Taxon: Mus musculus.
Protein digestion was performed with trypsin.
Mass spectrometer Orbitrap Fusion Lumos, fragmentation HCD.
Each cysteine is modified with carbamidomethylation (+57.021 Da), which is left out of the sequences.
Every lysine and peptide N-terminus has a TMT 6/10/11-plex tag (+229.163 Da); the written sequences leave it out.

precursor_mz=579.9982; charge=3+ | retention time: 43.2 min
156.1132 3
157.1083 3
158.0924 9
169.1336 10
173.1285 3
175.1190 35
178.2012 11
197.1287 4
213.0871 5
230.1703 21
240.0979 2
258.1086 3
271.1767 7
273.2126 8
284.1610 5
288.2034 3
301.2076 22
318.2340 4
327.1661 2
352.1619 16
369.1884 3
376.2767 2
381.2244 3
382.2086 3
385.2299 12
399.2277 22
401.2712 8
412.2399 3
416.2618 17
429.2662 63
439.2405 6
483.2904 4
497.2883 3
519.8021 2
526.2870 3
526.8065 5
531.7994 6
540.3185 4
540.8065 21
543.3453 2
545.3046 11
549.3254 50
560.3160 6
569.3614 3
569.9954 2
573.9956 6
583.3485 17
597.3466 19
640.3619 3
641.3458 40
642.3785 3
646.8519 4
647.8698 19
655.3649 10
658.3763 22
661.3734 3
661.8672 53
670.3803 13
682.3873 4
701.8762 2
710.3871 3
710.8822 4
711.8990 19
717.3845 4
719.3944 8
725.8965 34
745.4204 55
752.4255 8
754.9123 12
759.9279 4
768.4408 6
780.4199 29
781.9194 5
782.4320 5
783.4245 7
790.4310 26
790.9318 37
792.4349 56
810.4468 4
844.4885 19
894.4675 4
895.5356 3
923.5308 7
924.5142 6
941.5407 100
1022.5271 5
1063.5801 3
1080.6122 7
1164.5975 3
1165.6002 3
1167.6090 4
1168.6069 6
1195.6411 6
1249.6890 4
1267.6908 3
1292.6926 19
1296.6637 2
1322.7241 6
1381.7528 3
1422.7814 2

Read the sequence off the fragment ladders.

Precursor: m/z 579.9982; charge: 3+; neutral mass: 1736.973 Da.

Beginning at water plus a proton (19.018), read the y ions from the C-terminus:
y1 175.1190: +156.1012 = R
y2 288.2034: +113.0844 = L/I
y3 416.2618: +128.0584 = Q
y4 545.3046: +129.0428 = E
y6 745.4204: +200.1158 = a gap that could be L/I + S, or T + V
y7 844.4885: +99.0681 = V
y8 941.5407: +97.0522 = P
Going from the last y ion to the whole peptide (MH+): 796.44 = unidentified residues

b ladder, starting at 1.007 for a proton, read from the N-terminus:
b1 301.2076: +300.2003 = A with the terminal +229.16
b2 429.2662: +128.0586 = Q
b4 641.3458: +212.0796 = a gap that could be D + P
b 1322.7241: +681.3783 = unidentified residues
Remaining mass between the last b ion and MH+ - H2O: 397.25 = unidentified residues

Joining the ladders at b 641.3458 and y 941.5407: 156.10 = R

What the steps support is AQ[212.0796]RPV[200.1158]EQLR; they leave the rest open. Mass does not tell L from I, so L stands for either.

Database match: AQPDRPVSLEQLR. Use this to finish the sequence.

The gap of 212.0796 is PD, calculated 212.080.
The gap of 200.1158 is SL, calculated 200.116.
Its calculated mass is 1736.974 Da, and the precursor gives 1736.973.

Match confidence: near certain, 99%
Fragment annotation: y1+ 175.1190, y2+ 288.2034, y3+ 416.2618, y4+ 545.3046, y6+ 745.4204, y7+ 844.4885, y8+ 941.5407, y9++ 549.3254, y11++ 655.3649, y12++ 719.3944, b1+ 301.2076, b2+ 429.2662, b4+ 641.3458, b5++ 399.2277, b7++ 497.2883, b8++ 540.8065, b9++ 597.3466, b10+ 1322.7241, b10++ 661.8672, b11++ 725.8965, b12++ 782.4320, y1-H2O+ 157.1083, y1-NH3+ 158.0924, y2-NH3+ 271.1767, y8-H2O+ 923.5308, y8-NH3+ 924.5142, y9-H2O++ 540.3185, y10-NH3+ 1195.6411, y11-NH3+ 1292.6926, y11-NH3++ 646.8519, y12-H2O++ 710.3871, y12-NH3++ 710.8822, b2-NH3+ 412.2399, b5-NH3+ 780.4199, b6-NH3++ 439.2405, b8-NH3+ 1063.5801, b8-H2O++ 531.7994, b11-NH3++ 717.3845, a1+ 273.2126, a2+ 401.2712, precursor-H2O+++ 573.9956, int. PV-CO 169.1336, int. PV 197.1287, int. PD 213.0871, int. EQ-H2O 240.0979, int. EQ 258.1086, int. PVS 284.1610, int. PDR 369.1884, int. PVSLE 526.2870, whole tag 230.1703